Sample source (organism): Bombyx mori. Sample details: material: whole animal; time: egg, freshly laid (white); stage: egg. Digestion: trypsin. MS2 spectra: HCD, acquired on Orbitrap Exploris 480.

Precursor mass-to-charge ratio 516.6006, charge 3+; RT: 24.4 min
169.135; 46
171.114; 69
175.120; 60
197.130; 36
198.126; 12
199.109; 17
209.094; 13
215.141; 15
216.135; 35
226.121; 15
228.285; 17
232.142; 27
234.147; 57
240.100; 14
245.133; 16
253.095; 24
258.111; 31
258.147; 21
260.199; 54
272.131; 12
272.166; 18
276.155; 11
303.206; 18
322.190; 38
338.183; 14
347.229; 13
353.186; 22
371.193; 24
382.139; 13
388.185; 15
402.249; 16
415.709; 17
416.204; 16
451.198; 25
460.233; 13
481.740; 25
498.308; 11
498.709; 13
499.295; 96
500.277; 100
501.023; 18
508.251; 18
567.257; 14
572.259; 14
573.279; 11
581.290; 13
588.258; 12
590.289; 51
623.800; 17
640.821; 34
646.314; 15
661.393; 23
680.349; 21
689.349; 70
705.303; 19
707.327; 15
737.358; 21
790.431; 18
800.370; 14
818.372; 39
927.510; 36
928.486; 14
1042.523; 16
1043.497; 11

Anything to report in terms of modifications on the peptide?
No modification to report.

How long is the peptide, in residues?
It contains 14 residues.

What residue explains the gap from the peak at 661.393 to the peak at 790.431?
Subtraction gives 129.038, which matches the residue mass of glutamate (E) (129.043).

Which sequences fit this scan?
GLPTHDHEGKELSK (prob. 0.99)

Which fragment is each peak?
{"234.147": "y2+", "347.229": "y3+", "661.393": "y6+", "790.431": "y7+", "927.510": "y8+", "1042.523": "y9+", "590.289": "y10++", "640.821": "y11++", "689.349": "y12++", "171.114": "b2+", "216.135": "y2-H2O+", "322.190": "y6-H2O++", "581.290": "y10-H2O++", "680.349": "y12-H2O++", "382.139": "internal DHE", "451.198": "internal PTHD", "588.258": "internal PTHDH"}

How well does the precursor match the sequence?
The m/z calculates to 516.5986, so the error is +3.9 ppm.

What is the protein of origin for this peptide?
Cysteine--tRNA ligase, cytoplasmic (A0A8R1WHT1), residues 683 to 696 (shared; other genes: 1).

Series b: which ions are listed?
b2.